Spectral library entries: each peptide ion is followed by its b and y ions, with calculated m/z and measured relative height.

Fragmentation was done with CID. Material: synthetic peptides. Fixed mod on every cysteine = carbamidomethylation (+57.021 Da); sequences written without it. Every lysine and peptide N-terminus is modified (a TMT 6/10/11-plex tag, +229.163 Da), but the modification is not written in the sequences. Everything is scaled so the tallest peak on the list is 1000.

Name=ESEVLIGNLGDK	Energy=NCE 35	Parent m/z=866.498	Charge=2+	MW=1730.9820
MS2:
359.213(130) (b1)
376.276(640) (y1)
446.245(80) (b2)
473.282(20) (y7++)
491.303(50) (y2)
548.324(230) (y3)
575.287(510) (b3)
643.880(10) (y10++)
661.408(150) (y4)
674.356(610) (b4)
775.451(150) (y5)
787.440(920) (b5)
832.473(1000) (y6)
900.524(640) (b6)
945.557(460) (y7)
957.545(160) (b7)
1058.641(410) (y8)
1071.588(170) (b8)
1157.709(210) (y9)
1184.672(170) (b9)
1241.694(50) (b10)
1286.752(40) (y10)
1356.721(500) (b11)
1373.784(150) (y11)

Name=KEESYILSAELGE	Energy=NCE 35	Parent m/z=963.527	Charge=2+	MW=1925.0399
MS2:
587.428(10) (b1)
605.278(160) (y6)
661.392(210) (b7++)
704.908(160) (b8++)
716.471(20) (b2)
718.362(10) (y7)
740.427(80) (b9++)
804.948(1000) (b10++)
845.513(30) (b3)
861.490(420) (b11++)
890.001(230) (b12++)
932.545(20) (b4)
1095.609(40) (b5)
1208.693(90) (b6)
1321.777(100) (b7)
1408.809(20) (b8)
1479.846(20) (b9)
1608.889(10) (b10)

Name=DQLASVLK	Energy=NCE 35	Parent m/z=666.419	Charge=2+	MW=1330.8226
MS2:
345.197(539) (b1)
376.276(567) (y1)
473.256(440) (b2)
489.360(702) (y2)
586.340(589) (b3)
588.428(312) (y3)
657.377(1000) (b4)
675.460(496) (y4)
744.409(319) (b5)
746.497(709) (y5)
843.477(376) (b6)
859.581(284) (y6)
956.561(376) (b7)
987.640(411) (y7)

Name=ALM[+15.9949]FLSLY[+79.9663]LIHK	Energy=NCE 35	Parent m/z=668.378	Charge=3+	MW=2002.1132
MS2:
257.171(210) (y2++)
301.207(40) (b1)
313.713(100) (y3++)
370.255(70) (y4++)
376.276(700) (y1)
414.291(70) (b2)
491.770(130) (y5++)
513.335(1000) (y2)
548.312(190) (y6++)
561.327(100) (b3)
591.828(250) (y7++)
626.419(680) (y3)
648.370(240) (y8++)
708.395(160) (b4)
721.904(60) (y9++)
739.503(180) (y4)
795.422(50) (y10++)
814.430(410) (b11++)
821.479(390) (b5)
851.964(50) (y11++)
908.511(180) (b6)
982.532(70) (y5)
1021.595(80) (b7)
1095.616(30) (y6)
1182.649(50) (y7)
1264.625(70) (b8)
1377.709(90) (b9)
1490.793(90) (b10)

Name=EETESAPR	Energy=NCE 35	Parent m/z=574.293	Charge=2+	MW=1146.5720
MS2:
175.119(70) (y1)
272.172(110) (y2)
343.209(60) (y3)
359.213(170) (b1)
395.190(10) (y7++)
430.241(1000) (y4)
488.255(310) (b2)
559.283(200) (y5)
589.303(130) (b3)
660.331(300) (y6)
718.346(890) (b4)
789.374(200) (y7)
805.378(270) (b5)
876.415(570) (b6)
973.468(120) (b7)